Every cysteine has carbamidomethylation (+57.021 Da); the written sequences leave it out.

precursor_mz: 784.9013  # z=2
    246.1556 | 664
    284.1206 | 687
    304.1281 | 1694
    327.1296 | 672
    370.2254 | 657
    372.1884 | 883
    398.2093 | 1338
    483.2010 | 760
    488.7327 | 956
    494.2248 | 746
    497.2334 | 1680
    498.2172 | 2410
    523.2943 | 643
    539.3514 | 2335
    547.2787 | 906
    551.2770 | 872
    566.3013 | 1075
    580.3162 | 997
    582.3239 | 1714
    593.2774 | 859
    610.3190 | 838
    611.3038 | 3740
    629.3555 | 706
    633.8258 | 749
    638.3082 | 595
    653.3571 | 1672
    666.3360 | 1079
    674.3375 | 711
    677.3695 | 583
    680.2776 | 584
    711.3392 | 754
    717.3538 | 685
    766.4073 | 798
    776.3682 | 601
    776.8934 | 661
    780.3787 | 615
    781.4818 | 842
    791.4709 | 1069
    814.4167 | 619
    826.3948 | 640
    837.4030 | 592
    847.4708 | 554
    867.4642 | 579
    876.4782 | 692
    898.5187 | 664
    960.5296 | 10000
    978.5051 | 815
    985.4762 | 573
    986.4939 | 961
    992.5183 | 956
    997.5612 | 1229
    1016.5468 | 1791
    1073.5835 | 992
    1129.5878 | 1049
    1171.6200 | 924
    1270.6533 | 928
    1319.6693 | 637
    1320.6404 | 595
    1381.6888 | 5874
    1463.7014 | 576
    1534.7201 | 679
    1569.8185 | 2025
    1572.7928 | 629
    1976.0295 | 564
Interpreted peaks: 666.3360 is y6, 372.1884 is b3, 582.3239 is b5, 653.3571 is b6, 1016.5468 is b9, 1073.5835 is b10, 1319.6693 is b12-H2O, 1320.6404 is b12-NH3
Proposed peptides:
#1 KNEPLASYLGYTVN | 0.85
Mods: none; Theoretical neutral mass: 1567.7882 Da; Error: -0.1 ppm; Intensity explained: 12%; Cleavages seen: 6 of 13; Taxon: Homo sapiens

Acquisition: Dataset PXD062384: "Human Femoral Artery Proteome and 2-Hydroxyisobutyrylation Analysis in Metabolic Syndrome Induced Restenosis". Origin (species): Homo sapiens. Proteins were subjected to digestion with trypsin. Analysis was carried out on timsTOF Pro. Where isotope peaks gave a fragment's charge, it was converted to its singly charged m/z.